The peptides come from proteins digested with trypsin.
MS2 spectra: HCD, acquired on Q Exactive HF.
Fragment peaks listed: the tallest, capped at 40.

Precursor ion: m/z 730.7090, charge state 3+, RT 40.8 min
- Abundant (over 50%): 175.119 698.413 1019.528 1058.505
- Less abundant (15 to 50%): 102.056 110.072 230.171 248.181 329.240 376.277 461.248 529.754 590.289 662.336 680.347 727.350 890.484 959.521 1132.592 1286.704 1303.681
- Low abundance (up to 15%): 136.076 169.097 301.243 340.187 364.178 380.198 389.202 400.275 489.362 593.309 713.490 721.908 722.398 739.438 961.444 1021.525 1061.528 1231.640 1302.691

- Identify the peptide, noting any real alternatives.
  (+229.16)-FSESPLEIPAYHEGASAR [almost certain]

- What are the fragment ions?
  175.119: y1+; 461.248: y5+; 590.289: y6+; 727.350: y7+; 364.178: y7++; 961.444: y9+; 1058.505: y10+; 529.754: y10++; 593.309: b3+; 680.347: b4+; 890.484: b6+; 1019.528: b7+; 662.336: b4-H2O+; 169.097: internal PA; 340.187: internal PLE; 102.056: immonium E; 110.072: immonium H; 136.076: immonium Y; 230.171: cleaved tag

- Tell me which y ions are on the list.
  y1, y5, y6, y7, y9 and y10.